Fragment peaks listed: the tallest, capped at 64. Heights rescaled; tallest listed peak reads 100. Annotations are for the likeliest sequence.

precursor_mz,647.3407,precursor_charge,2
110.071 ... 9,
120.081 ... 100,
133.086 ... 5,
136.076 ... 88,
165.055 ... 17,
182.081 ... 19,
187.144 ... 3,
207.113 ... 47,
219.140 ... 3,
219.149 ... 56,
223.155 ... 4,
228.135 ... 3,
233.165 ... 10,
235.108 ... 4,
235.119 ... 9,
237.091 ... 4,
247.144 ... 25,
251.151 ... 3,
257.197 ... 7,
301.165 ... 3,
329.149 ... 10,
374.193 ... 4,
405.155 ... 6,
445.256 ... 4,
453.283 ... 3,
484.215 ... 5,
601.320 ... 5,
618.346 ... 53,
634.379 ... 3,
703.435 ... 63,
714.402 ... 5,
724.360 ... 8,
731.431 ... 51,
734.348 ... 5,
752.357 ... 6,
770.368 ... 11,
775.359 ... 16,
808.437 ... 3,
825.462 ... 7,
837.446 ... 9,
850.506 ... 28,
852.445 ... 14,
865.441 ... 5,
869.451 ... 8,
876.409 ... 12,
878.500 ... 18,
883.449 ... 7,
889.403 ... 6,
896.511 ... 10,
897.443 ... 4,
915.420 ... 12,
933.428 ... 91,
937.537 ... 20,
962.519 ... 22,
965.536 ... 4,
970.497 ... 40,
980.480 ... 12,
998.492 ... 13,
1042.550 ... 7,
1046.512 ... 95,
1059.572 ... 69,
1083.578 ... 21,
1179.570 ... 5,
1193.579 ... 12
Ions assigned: 182.081 = y_1; 329.149 = y_2; 825.462 = y_6; 962.519 = y_7; 1059.572 = y_8; 235.108 = b_2; 852.445 = b_7; 965.536 = b_8; 808.437 = y_6-17; 1042.550 = y_8-17; 207.113 = a_2; 937.537 = a_8; 618.346 = int. PHRLN; 731.431 = int. PHRLNL; 110.071 = imm(H); 120.081 = imm(F); 136.076 = imm(Y)
What it could be:
1) AYPHRLNLFY, 0.99
Precursor error: +0.2 ppm
Bond coverage: 6 of 9
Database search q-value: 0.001
Source protein: Regulation of nuclear pre-mRNA domain-containing protein 2 (RPRD2, Q5VT52)
Precursor neutral mass: 1292.667 Da

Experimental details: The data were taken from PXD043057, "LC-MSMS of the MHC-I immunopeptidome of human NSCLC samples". The sample material stems from Homo sapiens. The sample: material: lung tumor tissue; clinical group: non-small cell lung carcinoma; extract: MHC class I immunoprecipitation (W6/32), eluted peptides. Peptides analyzed as is, no protease digest. Acquisition was done on orbitrap.